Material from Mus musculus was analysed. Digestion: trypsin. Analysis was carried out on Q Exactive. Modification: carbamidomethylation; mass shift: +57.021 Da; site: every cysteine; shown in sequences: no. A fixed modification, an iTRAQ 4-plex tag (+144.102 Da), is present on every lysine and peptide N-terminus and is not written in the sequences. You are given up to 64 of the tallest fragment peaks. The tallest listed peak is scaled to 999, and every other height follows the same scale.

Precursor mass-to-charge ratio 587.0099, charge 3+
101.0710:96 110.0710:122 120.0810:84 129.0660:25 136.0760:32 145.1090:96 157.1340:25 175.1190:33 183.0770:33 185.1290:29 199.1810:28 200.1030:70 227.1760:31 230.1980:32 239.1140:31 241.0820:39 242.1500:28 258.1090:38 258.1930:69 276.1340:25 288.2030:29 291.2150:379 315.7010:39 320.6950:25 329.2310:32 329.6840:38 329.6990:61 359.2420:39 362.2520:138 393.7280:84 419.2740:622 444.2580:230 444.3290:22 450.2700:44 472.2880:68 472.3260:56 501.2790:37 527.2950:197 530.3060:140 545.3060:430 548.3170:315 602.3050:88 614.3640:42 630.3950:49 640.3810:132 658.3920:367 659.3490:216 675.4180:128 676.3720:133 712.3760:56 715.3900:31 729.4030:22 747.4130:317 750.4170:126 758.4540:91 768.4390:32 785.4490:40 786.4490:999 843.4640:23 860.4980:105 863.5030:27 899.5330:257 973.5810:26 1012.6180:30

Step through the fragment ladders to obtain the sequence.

Precursor (3+) at m/z 587.0099: neutral mass 1758.008 Da.

The y-ion series, read from the C-terminus, with a start of 19.018 (water plus a proton):
y1 291.2150: +272.1972 = K(+144.10)
y2 362.2520: +71.0370 = A
y3 419.2740: +57.0220 = G
y4 548.3170: +129.0430 = E
y5 676.3720: +128.0550 = Q
y6 747.4130: +71.0410 = A
y7 860.4980: +113.0850 = L/I
y8 973.5810: +113.0830 = L/I
The whole peptide (MH+) lies 785.43 above the last y ion, matching an open gap

Beginning at a proton (1.007), read the b ions from the N-terminus:
b1 258.1930: +257.1857 = L/I with the terminal +144.10
b2 329.2310: +71.0380 = A
b3 444.2580: +115.0270 = D
b4 545.3060: +101.0480 = T
b5 658.3920: +113.0860 = L/I
b6 786.4490: +128.0570 = Q
b7 899.5330: +113.0840 = L/I
b8 1012.6180: +113.0850 = L/I

Peptide match LADTLQILAQEGAK; calc. mass 1758.013 Da. The ladders do not distinguish L from I.

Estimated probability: 99%
Labelled peaks: [(101.07, "Imm-Q"), (129.07, "internal GA"), (145.11, "whole tag"), (157.13, "internal LA-CO"), (185.13, "internal LA"), (199.18, "internal IL-CO"), (200.10, "internal AQ"), (227.18, "internal IL"), (230.20, "a1"), (242.15, "internal LQ"), (258.11, "internal QE"), (258.19, "b1"), (291.22, "y1"), (329.23, "b2"), (329.68, "y5-H2O++"), (362.25, "y2"), (419.27, "y3"), (444.26, "b3"), (527.30, "b4-H2O"), (530.31, "y4-H2O"), (545.31, "b4"), (548.32, "y4"), (630.40, "a5"), (640.38, "b5-H2O"), (658.39, "b5"), (659.35, "y5-NH3"), (676.37, "y5"), (729.40, "y6-H2O"), (747.41, "y6"), (758.45, "a6"), (768.44, "b6-H2O"), (786.45, "b6"), (843.46, "y7-NH3"), (860.50, "y7"), (899.53, "b7"), (973.58, "y8"), (1012.62, "b8")]